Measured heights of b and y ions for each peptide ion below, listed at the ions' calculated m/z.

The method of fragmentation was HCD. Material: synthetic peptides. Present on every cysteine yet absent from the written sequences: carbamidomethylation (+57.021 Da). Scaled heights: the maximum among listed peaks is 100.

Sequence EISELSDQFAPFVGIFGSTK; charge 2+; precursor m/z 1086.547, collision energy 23
147.113: 2 (y1)
243.134: 1 (b2)
248.160: 4 (y2)
330.166: 5 (b3)
335.193: 3 (y3)
392.214: 14 (y4)
459.209: 11 (b4)
539.282: 21 (y5)
572.293: 14 (b5)
652.366: 3 (y6)
659.325: 6 (b6)
709.388: 33 (y7)
774.352: 8 (b7)
808.456: 9 (y8)
857.446: 3 (y16(2+))
902.410: 13 (b8)
921.967: 3 (y17(2+))
955.525: 2 (y9)
965.483: 9 (y18(2+))
1049.479: 26 (b9)
1052.578: 100 (y10)
1120.516: 41 (b10)
1123.615: 46 (y11)
1217.568: 1 (b11)
1270.683: 21 (y12)
1364.637: 2 (b12)
1398.742: 6 (y13)
1463.705: 6 (b13)
1513.769: 5 (y14)
1600.801: 10 (y15)
1633.811: 2 (b15)
1713.885: 1 (y16)
1780.879: 1 (b16)

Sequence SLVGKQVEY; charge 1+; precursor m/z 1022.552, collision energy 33
182.081: 4 (y1)
201.123: 60 (b2)
300.192: 25 (b3)
357.213: 17 (b4)
485.308: 23 (b5)
538.251: 4 (y4)
613.367: 100 (b6)
666.346: 15 (y5)
712.435: 45 (b7)
723.367: 18 (y6)
822.436: 10 (y7)
841.478: 17 (b8)

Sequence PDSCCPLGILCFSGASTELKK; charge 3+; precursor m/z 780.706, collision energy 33
147.113: 45 (y1)
213.087: 30 (b2)
275.208: 21 (y2)
300.119: 14 (b3)
388.292: 25 (y3)
417.240: 18 (y8(2+))
460.150: 13 (b4)
614.306: 22 (y11(2+))
620.180: 62 (b5)
705.414: 18 (y6)
830.317: 20 (b7)
833.473: 77 (y8)
887.339: 92 (b8)
920.505: 100 (y9)
1000.423: 72 (b9)
1067.573: 56 (y10)
1113.507: 25 (b10)
1227.604: 69 (y11)
1340.688: 32 (y12)

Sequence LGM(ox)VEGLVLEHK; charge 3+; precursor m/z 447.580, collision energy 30
147.113: 50 (y1)
171.113: 30 (b2)
207.111: 7 (y3(2+))
263.653: 13 (y4(2+))
284.172: 56 (y2)
313.187: 21 (y5(2+))
318.148: 17 (b3)
413.214: 31 (y3)
512.295: 17 (y9(2+))
526.298: 100 (y4)
585.813: 11 (y10(2+))
603.281: 33 (b6)
614.324: 37 (y11(2+))
625.367: 77 (y5)
716.365: 17 (b7)
738.451: 7 (y6)
795.472: 51 (y7)
924.515: 29 (y8)
1023.583: 17 (y9)

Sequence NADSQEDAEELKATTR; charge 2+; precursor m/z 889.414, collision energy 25
175.119: 9 (y1)
186.087: 22 (b2)
276.167: 7 (y2)
301.114: 8 (b3)
377.214: 19 (y3)
388.146: 10 (b4)
448.251: 49 (y4)
516.205: 10 (b5)
567.293: 3 (y10(2+))
576.346: 23 (y5)
631.815: 4 (y11(2+))
645.247: 17 (b6)
689.430: 22 (y6)
695.844: 9 (y12(2+))
739.360: 100 (y13(2+))
760.274: 22 (b7)
796.874: 66 (y14(2+))
818.473: 20 (y7)
831.312: 7 (b8)
832.392: 25 (y15(2+))
947.516: 20 (y8)
960.354: 9 (b9)
1018.553: 39 (y9)
1089.397: 12 (b10)
1133.580: 38 (y10)
1202.481: 10 (b11)
1262.622: 38 (y11)
1330.576: 6 (b12)
1390.681: 10 (y12)
1401.613: 9 (b13)
1477.713: 12 (y13)
1502.661: 4 (b14)
1592.740: 7 (y14)

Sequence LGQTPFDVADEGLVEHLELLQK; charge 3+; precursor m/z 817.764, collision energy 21
147.113: 1 (y1)
171.113: 3 (b2)
275.171: 2 (y2)
299.171: 26 (b3)
388.255: 1 (y3)
400.219: 54 (b4)
440.766: 1 (y7(2+))
497.272: 1 (b5)
501.340: 2 (y4)
505.287: 1 (y8(2+))
554.822: 1 (y9(2+))
630.382: 1 (y5)
639.874: 1 (y11(2+))
644.340: 1 (b6)
704.396: 4 (y12(2+))
743.466: 1 (y6)
759.367: 1 (b7)
761.909: 1 (y13(2+))
797.428: 10 (y14(2+))
846.962: 5 (y15(2+))
854.912: 1 (b16(2+))
858.436: 1 (b8)
880.525: 2 (y7)
904.475: 4 (y16(2+))
911.455: 1 (b17(2+))
929.473: 1 (b9)
975.976: 1 (b18(2+))
978.010: 3 (y17(2+))
1009.568: 2 (y8)
1026.536: 100 (y18(2+))
1032.518: 1 (b19(2+))
1044.500: 1 (b10)
1077.060: 26 (y19(2+))
1089.060: 1 (b20(2+))
1108.636: 1 (y9)
1141.089: 1 (y20(2+))
1153.089: 1 (b21(2+))
1169.600: 4 (y21(2+))
1173.542: 1 (b11)
1230.564: 1 (b12)
1407.784: 1 (y12)

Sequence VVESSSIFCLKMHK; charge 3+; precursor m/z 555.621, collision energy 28
147.113: 7 (y1)
199.144: 26 (b2)
284.172: 3 (y2)
328.187: 1 (b3)
415.212: 6 (y3)
415.219: 6 (b4)
482.249: 4 (y7(2+))
538.791: 4 (y8(2+))
543.307: 4 (y4)
582.307: 6 (y9(2+))
625.823: 11 (y10(2+))
625.826: 11 (b11(2+))
656.391: 1 (y5)
669.339: 28 (y11(2+))
733.860: 100 (y12(2+))
783.394: 22 (y13(2+))
816.422: 6 (y6)
963.490: 16 (y7)
1076.574: 1 (y8)
1163.606: 1 (y9)